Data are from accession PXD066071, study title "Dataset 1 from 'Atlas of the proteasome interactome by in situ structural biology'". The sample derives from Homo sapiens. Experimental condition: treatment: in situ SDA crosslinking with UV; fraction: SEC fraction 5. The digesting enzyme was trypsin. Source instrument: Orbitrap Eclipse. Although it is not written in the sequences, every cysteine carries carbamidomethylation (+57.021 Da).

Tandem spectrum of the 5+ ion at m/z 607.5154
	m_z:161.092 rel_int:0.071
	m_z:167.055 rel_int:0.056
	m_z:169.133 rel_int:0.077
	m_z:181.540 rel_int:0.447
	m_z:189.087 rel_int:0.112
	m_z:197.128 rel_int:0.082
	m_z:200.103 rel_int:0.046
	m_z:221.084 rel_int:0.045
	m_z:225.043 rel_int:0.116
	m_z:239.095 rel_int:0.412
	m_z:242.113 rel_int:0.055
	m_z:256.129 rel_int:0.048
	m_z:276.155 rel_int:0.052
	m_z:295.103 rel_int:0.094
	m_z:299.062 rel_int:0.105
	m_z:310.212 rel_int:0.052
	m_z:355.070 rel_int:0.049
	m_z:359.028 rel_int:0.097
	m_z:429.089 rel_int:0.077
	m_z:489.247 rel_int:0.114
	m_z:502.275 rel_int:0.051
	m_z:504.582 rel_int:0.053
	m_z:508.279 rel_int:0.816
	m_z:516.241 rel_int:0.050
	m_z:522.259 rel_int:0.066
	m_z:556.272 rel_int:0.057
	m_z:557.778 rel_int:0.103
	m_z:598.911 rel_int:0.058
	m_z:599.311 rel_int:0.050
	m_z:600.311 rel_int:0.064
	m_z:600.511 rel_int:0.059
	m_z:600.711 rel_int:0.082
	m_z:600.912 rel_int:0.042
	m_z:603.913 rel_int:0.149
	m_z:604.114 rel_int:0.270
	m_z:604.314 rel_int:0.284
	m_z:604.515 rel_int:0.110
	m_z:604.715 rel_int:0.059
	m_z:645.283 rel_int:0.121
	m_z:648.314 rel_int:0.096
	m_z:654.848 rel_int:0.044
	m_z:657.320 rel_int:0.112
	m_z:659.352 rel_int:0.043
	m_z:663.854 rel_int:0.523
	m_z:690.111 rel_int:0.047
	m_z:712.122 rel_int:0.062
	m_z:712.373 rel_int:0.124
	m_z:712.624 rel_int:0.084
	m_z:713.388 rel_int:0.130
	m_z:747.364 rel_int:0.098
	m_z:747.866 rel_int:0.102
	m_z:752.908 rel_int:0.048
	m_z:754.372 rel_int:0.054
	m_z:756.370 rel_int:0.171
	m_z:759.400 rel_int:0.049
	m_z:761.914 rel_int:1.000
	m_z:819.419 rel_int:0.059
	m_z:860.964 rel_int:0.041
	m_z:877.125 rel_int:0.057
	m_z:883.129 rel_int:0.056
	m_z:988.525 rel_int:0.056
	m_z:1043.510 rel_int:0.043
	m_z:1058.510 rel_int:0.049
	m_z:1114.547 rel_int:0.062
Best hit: STAQQELDGKPASPTPVIVASHTANKEEK
Match probability: 0.99
Modifications: none | Formula: C129H213N37O47 | Matched intensity: 68% | Organism: Homo sapiens | Neutral mass: 3032.541 Da | Order taken from the database: S1-T2, A3-Q5, D8-K10, P11-S13, P14-T15, I18-V19, S21-H22, T23-K26, E28-K29
Annotated peaks:
276.155: y2+
819.419: y7+
1043.510: y9+
522.259: y9++
1114.547: y10+
557.778: y10++
663.854: y12++
713.388: y13++
761.914: y14++
508.279: y14+++
860.964: y16++
988.525: y19++
659.352: y19+++
759.400: y22+++
189.087: b2+
516.241: b5+
645.283: b6+
1058.510: b10+
657.320: b13++
756.370: b15++
877.125: b26+++
654.848: y12-H2O++
752.908: y14-H2O++
242.113: b3-H2O+
648.314: b13-H2O++
747.364: b15-H2O++
161.092: a2+
603.913: precursor-H2O^5
604.114: precursor-NH3^5
169.133: int(PV-CO)
197.128: int(PV)
200.103: int(AQ)
256.129: int(PAS)
310.212: int(PVI)
604.314: precursor-NH3^5 13C
604.515: precursor-NH3^5 13C2
604.715: precursor-NH3^5 13C3
747.866: b15-H2O++ 13C